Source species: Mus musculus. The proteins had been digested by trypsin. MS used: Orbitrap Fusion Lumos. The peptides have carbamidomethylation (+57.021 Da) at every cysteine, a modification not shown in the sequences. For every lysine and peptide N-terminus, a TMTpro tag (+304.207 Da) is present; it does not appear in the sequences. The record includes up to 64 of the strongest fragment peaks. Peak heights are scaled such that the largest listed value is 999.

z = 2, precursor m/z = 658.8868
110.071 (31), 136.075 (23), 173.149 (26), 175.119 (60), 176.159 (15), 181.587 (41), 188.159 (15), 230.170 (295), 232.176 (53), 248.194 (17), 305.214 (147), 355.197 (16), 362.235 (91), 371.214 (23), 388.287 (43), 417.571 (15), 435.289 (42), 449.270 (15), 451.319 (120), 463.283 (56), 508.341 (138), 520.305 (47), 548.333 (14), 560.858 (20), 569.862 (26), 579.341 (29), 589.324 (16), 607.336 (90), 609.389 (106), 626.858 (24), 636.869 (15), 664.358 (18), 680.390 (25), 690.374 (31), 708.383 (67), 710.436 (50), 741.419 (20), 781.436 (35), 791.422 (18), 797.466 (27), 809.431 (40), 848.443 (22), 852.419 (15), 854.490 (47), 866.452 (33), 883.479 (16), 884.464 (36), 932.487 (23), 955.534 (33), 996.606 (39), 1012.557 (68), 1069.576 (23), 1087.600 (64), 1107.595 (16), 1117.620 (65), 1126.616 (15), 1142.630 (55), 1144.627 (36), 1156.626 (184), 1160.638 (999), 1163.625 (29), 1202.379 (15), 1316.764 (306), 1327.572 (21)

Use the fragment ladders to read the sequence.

From precursor m/z 658.8868 and charge 2+, the neutral mass comes to 1315.759 Da.

y series, C-terminal residue first, counted from water plus a proton (19.018):
y1 451.319: +432.301 = K(+304.21)
y2 508.341: +57.022 = G
y3 609.389: +101.048 = T
y4 710.436: +101.047 = T
y5 797.466: +87.030 = S
y6 854.490: +57.024 = G
y7 955.534: +101.044 = T
From the last y ion to the intact peptide (MH+): 361.23 = G with the terminal +304.21

The b series goes from the N-terminus, and its starting value is a proton (1.007):
b1 362.235: +361.228 = G with the terminal +304.21
b2 463.283: +101.048 = T
b3 520.305: +57.022 = G
b4 607.336: +87.031 = S
b5 708.383: +101.047 = T
b6 809.431: +101.048 = T
b7 866.452: +57.021 = G
Last b ion to whole peptide (MH+, less water): 432.30 = K(+304.21)

For the matched peptide, GTGSTTGK, the calculated mass is 1315.759 Da.

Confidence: secure, 99%
Peak identities: 305.214 whole tag | 362.235 b1 | 435.289 a2 | 451.319 y1 | 463.283 b2 | 508.341 y2 | 520.305 b3 | 579.341 a4 | 589.324 b4-18 | 607.336 b4 | 609.389 y3 | 680.390 a5 | 690.374 b5-18 | 708.383 b5 | 710.436 y4 | 781.436 a6 | 791.422 b6-18 | 797.466 y5 | 809.431 b6 | 848.443 b7-18 | 854.490 y6 | 866.452 b7 | 955.534 y7 | 1316.764 precursor